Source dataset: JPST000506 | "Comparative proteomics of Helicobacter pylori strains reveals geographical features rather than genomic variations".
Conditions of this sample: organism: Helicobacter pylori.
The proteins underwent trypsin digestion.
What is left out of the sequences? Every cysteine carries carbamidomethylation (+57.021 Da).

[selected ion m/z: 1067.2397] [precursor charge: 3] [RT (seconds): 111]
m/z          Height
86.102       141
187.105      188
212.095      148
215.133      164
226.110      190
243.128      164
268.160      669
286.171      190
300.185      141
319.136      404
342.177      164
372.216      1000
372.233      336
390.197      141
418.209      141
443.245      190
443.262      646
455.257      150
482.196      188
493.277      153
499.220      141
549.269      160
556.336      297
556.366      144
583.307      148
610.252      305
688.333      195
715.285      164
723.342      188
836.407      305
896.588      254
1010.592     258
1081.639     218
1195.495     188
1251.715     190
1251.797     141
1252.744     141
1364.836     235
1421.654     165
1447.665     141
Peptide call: VSVLENDNEISQEHQIIGLANNLLIAPGAK, 60%; else none of these, 40%
Measured neutral mass: 3198.697 Da
Peak annotations: 187.11 [b2], 268.16 [b3-H2O], 286.17 [b3], 342.18 [int NNL], 372.22 [y4], 443.26 [y5], 455.26 [int NNLL], 482.20 [int SQEH], 556.34 [y6], 1010.59 [y10], 1081.64 [y11], 1251.72 [y13], 1364.84 [y14]